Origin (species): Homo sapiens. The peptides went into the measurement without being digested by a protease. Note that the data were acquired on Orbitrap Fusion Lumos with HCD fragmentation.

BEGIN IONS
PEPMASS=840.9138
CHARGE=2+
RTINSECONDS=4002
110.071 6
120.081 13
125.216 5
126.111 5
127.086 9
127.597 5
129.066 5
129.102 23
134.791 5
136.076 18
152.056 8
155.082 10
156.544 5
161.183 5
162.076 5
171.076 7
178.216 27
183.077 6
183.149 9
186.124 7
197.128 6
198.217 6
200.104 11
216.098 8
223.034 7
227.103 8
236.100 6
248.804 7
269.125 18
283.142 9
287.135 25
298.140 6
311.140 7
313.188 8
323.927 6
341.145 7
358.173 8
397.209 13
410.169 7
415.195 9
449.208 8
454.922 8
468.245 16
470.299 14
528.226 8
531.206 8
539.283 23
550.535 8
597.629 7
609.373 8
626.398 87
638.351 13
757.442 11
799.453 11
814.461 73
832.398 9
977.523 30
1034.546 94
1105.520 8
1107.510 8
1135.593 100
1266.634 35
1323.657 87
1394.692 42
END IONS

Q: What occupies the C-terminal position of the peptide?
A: Leucine or isoleucine, i.e. L/I.

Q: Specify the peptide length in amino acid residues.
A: Peptide length = 16 residues.

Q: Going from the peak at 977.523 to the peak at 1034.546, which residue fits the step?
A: The spacing of 57.023 matches glycine (G), whose residue mass is 57.021.

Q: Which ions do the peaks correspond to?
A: 129.066 -> int(AG), 136.076 -> imm. Y, 200.104 -> int(QA), 216.098 -> int(SQ), 269.125 -> b3-H2O, 287.135 -> b3, 341.145 -> b4-NH3, 358.173 -> b4, 415.195 -> b5, 528.226 -> b6-H2O, 609.373 -> y5-NH3, 626.398 -> y5, 757.442 -> y6, 814.461 -> y7, 832.398 -> p-NH3²⁺, 977.523 -> y8, 1034.546 -> y9, 1135.593 -> y10, 1266.634 -> y11, 1323.657 -> y12, 1394.692 -> y13

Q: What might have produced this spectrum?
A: ASQAGMTGYGMPRQIL (firm)

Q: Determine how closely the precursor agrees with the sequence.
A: The calculated m/z equals 840.9134; accordingly, the error equals +0.4 ppm.

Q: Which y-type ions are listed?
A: y5, y6, y7, y8, y9, y10, y11, y12 and y13.